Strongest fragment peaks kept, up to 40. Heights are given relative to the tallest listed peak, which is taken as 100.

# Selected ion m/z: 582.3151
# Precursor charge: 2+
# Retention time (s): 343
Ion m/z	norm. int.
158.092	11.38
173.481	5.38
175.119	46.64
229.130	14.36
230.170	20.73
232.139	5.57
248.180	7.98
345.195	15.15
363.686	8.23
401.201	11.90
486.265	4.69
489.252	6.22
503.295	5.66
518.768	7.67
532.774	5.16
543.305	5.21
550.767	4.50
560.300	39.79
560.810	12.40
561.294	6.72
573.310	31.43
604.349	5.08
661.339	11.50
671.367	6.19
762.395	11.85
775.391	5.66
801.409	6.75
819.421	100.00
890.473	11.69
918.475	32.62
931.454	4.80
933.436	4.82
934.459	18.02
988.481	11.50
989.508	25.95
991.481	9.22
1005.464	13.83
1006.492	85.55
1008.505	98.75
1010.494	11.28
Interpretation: [+229.1629]-DGSATTGVAR
Posterior probability: 99%
Alternatives: none
Modified residues: a TMT 6/10/11-plex tag on the N-terminus | Chemical formula: C44[13C]4H83N14[15N]O18 | Calculated monoisotopic mass: 1162.6145 Da | Mass error: +1.0 ppm | Bonds covered: 8 of 9 | From protein: Chitinase (CHLRE_01g002787v5, A0A2K3E4S5) | Observed mass: 1162.616 Da | Residues whose order the peaks leave open: G2-S3
Fragment annotation: y1-NH3 (158.092), y1 (175.119), y2-NH3 (229.130), tag ion (230.170), b1 (345.195), y5-NH3 (486.265), b3 (489.252), y5 (503.295), parent-H2O 2+ (573.310), y6 (604.349), b5 (661.339), b6 (762.395), b7-H2O (801.409), b7 (819.421), b8 (918.475), b9 (989.508)

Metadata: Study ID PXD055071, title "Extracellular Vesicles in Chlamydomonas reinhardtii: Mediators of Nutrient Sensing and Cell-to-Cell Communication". Species of origin: Chlamydomonas reinhardtii. Cells grown in TAP or nitrogen-free TAP under continuous light at 25 °C; extracellular vesicles isolated from culture medium and proteins analysed by LC-MS/MS on an Orbitrap Fusion. Sample conditions: material: extracellular vesicles from culture medium. Digest: trypsin. The mass spectrometer used was Orbitrap Fusion, with HCD as the fragmentation method.